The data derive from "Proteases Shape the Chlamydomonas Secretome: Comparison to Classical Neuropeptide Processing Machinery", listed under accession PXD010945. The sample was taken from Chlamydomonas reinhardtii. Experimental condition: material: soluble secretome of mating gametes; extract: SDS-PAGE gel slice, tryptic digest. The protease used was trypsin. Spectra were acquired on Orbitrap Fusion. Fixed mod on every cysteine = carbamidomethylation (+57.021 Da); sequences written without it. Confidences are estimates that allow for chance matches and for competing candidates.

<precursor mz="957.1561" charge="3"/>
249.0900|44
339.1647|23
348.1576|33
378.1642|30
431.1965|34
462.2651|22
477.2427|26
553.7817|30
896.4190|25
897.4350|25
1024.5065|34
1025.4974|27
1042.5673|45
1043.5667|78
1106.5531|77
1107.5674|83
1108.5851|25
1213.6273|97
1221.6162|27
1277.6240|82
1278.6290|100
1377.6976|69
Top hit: TM[Oxidation]VTVDYVVPASTLVGNPLTM[Oxidation]WSTVR, 90%
Modifications: oxidation on M2 and oxidation on M21; Bond coverage: 7 of 25; Observed mass: 2868.446 Da; Residues whose order the peaks leave open: T1-M2, T4-V9, P10-V15, G16-N17, P18-L19, T20-W22, S23-R26
Annotation:
249.09 → b2
348.16 → b3
378.16 → int VDY
431.20 → b4-H2O
462.27 → y4
553.78 → y9 2+
896.42 → y7
1024.51 → b9
1042.57 → y9-CH4SO
1106.55 → y9
1213.63 → y11-CH4SO
1277.62 → y11
1278.63 → y11 isotope